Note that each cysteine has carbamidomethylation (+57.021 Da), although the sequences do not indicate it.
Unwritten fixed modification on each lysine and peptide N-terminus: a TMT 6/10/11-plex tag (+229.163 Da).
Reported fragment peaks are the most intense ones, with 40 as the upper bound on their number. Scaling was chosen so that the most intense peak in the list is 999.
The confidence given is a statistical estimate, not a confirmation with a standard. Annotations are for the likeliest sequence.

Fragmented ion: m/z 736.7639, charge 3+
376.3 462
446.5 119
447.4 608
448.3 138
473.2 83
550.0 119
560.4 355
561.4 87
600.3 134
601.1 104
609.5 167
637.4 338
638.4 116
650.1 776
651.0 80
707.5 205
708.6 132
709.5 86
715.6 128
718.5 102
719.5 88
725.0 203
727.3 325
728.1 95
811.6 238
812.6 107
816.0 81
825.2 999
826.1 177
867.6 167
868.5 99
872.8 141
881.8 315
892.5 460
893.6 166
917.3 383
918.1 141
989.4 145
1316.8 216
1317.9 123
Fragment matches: 376.3 y1; 447.4 y2; 448.3 y2 isotope; 550.0 b8-H2O(2+); 560.4 y3; 561.4 y3 isotope; 609.5 b9(2+); 650.1 b10-H2O(2+); 707.5 y4; 811.6 b5; 816.0 b13-H2O(2+); 825.2 b13(2+); 881.8 b14(2+); 892.5 y6; 893.6 y6 isotope; 917.3 b15(2+); 1316.8 b10; 1317.9 b10 isotope
Call: ILELLGTM[+15.9949]TVGQM[+15.9949]LAK (prob. 0.99)
Molecular formula: C92[13C]8H176N20[15N]2O28S2 | Calculated monoisotopic mass: 2207.2675 Da | Share of listed intensity explained: 65% | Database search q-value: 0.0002 | Order taken from the database: I1-L5, G6-T9, G11-Q12

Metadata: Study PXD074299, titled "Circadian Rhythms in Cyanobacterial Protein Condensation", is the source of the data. Source species: Synechococcus elongatus PCC 7942 = FACHB-805. Sample details: strain: PCC 7942; time: dusk; extract: insoluble pellet fraction. The protein sample was treated with trypsin for digestion. The mass spectrometer used was Orbitrap Fusion Lumos, with CID as the fragmentation method. Fragment m/z values are accurate only to about 0.5.